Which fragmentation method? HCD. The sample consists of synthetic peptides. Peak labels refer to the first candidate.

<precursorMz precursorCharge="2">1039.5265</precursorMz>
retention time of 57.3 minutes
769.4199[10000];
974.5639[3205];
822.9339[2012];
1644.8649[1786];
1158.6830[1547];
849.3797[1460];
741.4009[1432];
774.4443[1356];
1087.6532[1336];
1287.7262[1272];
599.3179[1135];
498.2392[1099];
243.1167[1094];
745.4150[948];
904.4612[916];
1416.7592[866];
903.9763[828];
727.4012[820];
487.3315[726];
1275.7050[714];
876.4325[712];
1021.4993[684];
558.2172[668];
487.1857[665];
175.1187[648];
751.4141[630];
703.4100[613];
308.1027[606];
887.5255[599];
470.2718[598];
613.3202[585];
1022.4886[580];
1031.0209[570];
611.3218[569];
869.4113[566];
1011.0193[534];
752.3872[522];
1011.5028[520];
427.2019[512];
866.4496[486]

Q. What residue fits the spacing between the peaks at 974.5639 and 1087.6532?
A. gap=113.0893; residue=leucine or isoleucine (L/I); residue mass=113.0841

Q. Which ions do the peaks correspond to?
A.
175.1187 y1 +R
487.3315 y4 +ALK
703.4100 y6 +TD
774.4443 y7 +A
887.5255 y8 +L
974.5639 y9 +S
1087.6532 y10 +I
1158.6830 y11 +A
1287.7262 y12 +E
1416.7592 y13 +E
1644.8649 y15 +PM
822.9339 y15²⁺
866.4496 y16²⁺ +S
1031.0209 p-NH3²⁺
487.1857 int(PMEE)

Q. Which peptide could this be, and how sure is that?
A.
* ASTSSPMEEAISLATDALKR, 99%

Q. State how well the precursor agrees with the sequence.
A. +1.1 ppm, based on a calculated m/z of 1039.5253.

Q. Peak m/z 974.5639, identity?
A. The signal at m/z 974.5639 corresponds to y9, namely the last 9 residues (SLATDALKR), charge 1+.